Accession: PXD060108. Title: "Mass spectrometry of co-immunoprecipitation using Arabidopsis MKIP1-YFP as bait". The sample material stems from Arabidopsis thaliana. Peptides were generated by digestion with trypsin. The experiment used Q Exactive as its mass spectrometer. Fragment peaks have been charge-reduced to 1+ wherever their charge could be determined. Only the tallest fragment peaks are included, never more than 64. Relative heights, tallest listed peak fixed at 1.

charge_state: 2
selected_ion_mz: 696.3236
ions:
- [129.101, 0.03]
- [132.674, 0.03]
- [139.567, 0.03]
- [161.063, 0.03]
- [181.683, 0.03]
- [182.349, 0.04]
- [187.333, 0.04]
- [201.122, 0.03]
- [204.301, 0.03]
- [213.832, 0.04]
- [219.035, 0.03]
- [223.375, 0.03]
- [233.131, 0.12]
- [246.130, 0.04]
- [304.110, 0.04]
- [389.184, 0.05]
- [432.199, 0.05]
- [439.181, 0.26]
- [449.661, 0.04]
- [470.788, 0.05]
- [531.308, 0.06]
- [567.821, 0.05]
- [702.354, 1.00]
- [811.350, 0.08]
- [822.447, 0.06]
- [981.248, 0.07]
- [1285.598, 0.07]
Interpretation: M(ox)LQWDPPEFGR
Certainty: 0.60
Close rivals: none found
Neutral mass: 1390.633 Da
Annotated peaks: 233.131 is a2; 389.184 is b3; 439.181 is internal-DPPE; 702.354 is y6